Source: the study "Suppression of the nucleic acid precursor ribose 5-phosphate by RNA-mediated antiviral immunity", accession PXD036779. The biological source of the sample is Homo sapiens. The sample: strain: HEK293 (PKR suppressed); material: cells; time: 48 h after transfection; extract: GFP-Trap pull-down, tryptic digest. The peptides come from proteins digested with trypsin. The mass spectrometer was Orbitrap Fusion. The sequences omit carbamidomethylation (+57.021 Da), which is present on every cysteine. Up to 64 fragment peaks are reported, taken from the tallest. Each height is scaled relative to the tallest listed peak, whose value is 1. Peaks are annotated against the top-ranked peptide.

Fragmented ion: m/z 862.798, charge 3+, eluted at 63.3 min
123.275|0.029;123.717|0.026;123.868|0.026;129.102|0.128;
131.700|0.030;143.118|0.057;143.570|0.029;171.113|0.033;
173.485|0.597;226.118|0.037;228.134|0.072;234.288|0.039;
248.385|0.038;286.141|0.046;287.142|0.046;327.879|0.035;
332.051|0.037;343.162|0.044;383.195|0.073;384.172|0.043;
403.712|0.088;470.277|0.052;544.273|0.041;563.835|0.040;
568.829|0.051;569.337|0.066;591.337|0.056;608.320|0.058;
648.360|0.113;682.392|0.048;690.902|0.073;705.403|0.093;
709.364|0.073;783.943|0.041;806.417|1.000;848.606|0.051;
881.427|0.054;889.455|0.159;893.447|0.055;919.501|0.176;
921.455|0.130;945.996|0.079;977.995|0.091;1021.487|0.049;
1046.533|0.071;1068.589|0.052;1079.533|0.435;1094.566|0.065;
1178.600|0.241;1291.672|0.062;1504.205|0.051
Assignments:
| m/z | ion |
|---|---|
| 228.134 | NL internal |
| 286.141 | PTS internal |
| 403.712 | y7^2 |
| 470.277 | b4 |
| 569.337 | b5 |
| 591.337 | b10^2 |
| 608.320 | y5 |
| 648.360 | b11^2 |
| 709.364 | y6 |
| 806.417 | y7 |
| 919.501 | y8 |
| 1068.589 | b9 |
| 1079.533 | y9 |
| 1178.600 | y10 |
Interpretation: IAERVKQENLNLVCIPTSFQAR
Probability: 99%
Mods: only the fixed ones
Share of listed intensity explained: 49%
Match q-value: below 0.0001
Protein: Ribose-5-phosphate isomerase (RPIA, P49247)
Neutral mass: 2585.372 Da